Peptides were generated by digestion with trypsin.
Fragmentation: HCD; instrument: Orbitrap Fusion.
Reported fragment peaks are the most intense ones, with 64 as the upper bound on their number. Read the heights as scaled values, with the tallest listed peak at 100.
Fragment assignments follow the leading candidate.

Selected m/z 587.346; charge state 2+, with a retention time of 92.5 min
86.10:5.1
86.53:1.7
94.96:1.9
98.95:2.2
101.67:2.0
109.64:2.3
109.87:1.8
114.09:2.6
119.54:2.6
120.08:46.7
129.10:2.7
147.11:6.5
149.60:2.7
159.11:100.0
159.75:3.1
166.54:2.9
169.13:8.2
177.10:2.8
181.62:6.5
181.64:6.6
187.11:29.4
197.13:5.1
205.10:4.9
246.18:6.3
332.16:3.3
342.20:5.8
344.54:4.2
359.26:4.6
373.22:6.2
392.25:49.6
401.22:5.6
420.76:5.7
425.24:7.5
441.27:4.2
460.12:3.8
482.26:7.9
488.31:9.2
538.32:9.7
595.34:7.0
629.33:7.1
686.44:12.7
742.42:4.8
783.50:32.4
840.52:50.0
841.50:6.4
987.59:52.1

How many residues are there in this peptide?
A total of 11 residues.

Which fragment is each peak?
147.11 -> y1 | 246.18 -> y2 | 359.26 -> y3 | 488.31 -> y4 | 686.44 -> y6 | 783.50 -> y7 | 392.25 -> y7^2 | 840.52 -> y8 | 420.76 -> y8^2 | 987.59 -> y9 | 187.11 -> b2 | 129.10 -> y1-H2O | 159.11 -> a2 | 169.13 -> internal-PV-CO | 177.10 -> internal-FG-CO | 197.13 -> internal-PV | 205.10 -> internal-FG | 342.20 -> internal-VEI | 401.22 -> internal-VFGP | 425.24 -> internal-PVVE | 441.27 -> internal-VVEI | 538.32 -> internal-PVVEI | 86.10 -> imm. L/I | 120.08 -> imm. F

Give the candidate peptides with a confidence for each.
SVFGPVVEIVK (confident, 99%)